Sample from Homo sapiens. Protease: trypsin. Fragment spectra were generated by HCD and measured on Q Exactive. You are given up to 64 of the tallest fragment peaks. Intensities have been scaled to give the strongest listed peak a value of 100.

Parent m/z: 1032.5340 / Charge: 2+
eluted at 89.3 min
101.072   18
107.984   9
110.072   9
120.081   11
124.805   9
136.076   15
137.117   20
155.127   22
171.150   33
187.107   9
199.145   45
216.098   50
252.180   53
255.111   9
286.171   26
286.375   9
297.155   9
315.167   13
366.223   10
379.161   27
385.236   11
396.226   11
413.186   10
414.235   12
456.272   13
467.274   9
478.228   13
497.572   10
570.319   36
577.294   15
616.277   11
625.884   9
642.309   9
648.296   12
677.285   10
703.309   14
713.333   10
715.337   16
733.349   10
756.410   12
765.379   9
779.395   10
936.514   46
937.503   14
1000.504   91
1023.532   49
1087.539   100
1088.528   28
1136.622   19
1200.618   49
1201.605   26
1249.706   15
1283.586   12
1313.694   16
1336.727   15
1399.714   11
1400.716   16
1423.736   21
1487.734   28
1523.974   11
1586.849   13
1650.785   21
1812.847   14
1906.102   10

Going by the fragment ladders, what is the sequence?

The precursor at m/z 1032.5340 with charge 2+ has a neutral mass of 2063.053 Da.

y series, C-terminal residue first, counted from water plus a proton (19.018):
y1 155.127: +136.109 = K(+8.01)
y3 385.236: +230.109 = a gap (could be E + T, or M + V, in either order)
y4 456.272: +71.036 = A
y5 570.319: +114.047 = N
y 756.410: +186.091 = a gap (could be W, or S + V, in either order)
y 1000.504: +244.094 = a gap (could be M(+15.99) + P, in either order)
y 1087.539: +87.035 = S
y 1200.618: +113.079 = L/I
y 1313.694: +113.076 = L/I
y 1400.716: +87.022 = S
Remaining mass between the last y ion and MH+: 663.34 = a stretch of undetermined residues

The b series goes from the N-terminus, and its starting value is a proton (1.007):
b2 199.145: +198.138 = a gap consistent with V + V
b3 286.171: +87.026 = S
b4 414.235: +128.064 = Q
b5 577.294: +163.059 = Y

Across the two ladders, b 577.294 to the complement of y 1400.716: 87.06 = S

Together the steps give [gap 198.138]SQYSSLLS[gap 244.094][gap 186.091]NA[gap 230.109]K[Label:13C(6)15N(2)], with each open stretch written as its mass. L = Leu or Ile.

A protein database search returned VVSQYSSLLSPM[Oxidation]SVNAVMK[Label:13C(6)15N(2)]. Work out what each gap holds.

VV weighs 198.137, for the gap of 198.138.
PM[Oxidation] weighs 244.088, for the gap of 244.094.
SV weighs 186.100, for the gap of 186.091.
VM weighs 230.109, for the gap of 230.109.
Whole peptide: calculated 2063.052 Da, measured 2063.053.

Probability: 99%
Ion assignments:
155.127,y1
385.236,y3
456.272,y4
570.319,y5
756.410,y7
1000.504,y9
1087.539,y10
1200.618,y11
1313.694,y12
1400.716,y13
199.145,b2
286.171,b3
414.235,b4
577.294,b5
137.117,y1-H2O
1136.622,y11-CH4SO
1249.706,y12-CH4SO
396.226,b4-H2O
733.349,b7-H2O
171.150,a2
1023.532,parent-H2O++
187.107,int. VS
216.098,int. SQ
297.155,int. VSQ-H2O
315.167,int. VSQ
379.161,int. SQY
478.228,int. VSQY
616.277,int. PM[Oxidation]SVNA
101.072,imm Q
136.076,imm Y